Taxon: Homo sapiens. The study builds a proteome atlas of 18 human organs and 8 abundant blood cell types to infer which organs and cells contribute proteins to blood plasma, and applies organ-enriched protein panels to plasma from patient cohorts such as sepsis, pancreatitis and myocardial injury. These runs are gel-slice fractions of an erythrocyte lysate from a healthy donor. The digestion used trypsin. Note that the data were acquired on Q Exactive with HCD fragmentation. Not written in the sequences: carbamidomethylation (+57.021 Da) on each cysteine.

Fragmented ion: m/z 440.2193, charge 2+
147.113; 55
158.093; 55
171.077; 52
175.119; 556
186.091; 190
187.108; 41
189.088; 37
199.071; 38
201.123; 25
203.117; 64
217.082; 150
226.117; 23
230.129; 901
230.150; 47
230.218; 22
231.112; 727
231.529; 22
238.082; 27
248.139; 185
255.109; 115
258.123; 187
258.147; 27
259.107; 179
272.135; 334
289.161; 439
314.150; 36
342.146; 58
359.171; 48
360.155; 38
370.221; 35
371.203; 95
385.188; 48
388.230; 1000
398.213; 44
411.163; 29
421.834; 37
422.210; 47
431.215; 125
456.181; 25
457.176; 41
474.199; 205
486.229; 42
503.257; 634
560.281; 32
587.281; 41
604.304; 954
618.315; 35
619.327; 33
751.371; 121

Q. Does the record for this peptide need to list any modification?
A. No, there is none to report.

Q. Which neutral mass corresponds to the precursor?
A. The calculation (m/z − 1.00728) × 2 returns 878.424 Da.

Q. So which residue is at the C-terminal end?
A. R (arginine).

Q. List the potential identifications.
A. QFTDVNR (firm)

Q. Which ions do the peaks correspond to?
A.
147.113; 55 ?
158.093; 55 y1-NH3
171.077; 52 ?
175.119; 556 y1
186.091; 190 ?
187.108; 41 ?
189.088; 37 TD-CO internal
199.071; 38 TD-H2O internal
201.123; 25 ?
203.117; 64 ?
217.082; 150 TD internal
226.117; 23 ?
230.129; 901 ?
230.150; 47 ?
230.218; 22 ?
231.112; 727 ?
231.529; 22 ?
238.082; 27 ?
248.139; 185 a2
255.109; 115 ?
258.123; 187 b2-H2O
258.147; 27 ?
259.107; 179 b2-NH3
272.135; 334 y2-NH3
289.161; 439 y2
314.150; 36 ?
342.146; 58 ?
359.171; 48 b3-H2O
360.155; 38 b3-NH3
370.221; 35 y3-H2O
371.203; 95 y3-NH3
385.188; 48 ?
388.230; 1000 y3
398.213; 44 ?
411.163; 29 ?
421.834; 37 ?
422.210; 47 ?
431.215; 125 parent-H2O(2+)
456.181; 25 ?
457.176; 41 ?
474.199; 205 b4-H2O
486.229; 42 y4-NH3
503.257; 634 y4
560.281; 32 ?
587.281; 41 y5-NH3
604.304; 954 y5
618.315; 35 ?
619.327; 33 ?
751.371; 121 y6

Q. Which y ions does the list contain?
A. y1, y2, y3, y4, y5 and y6.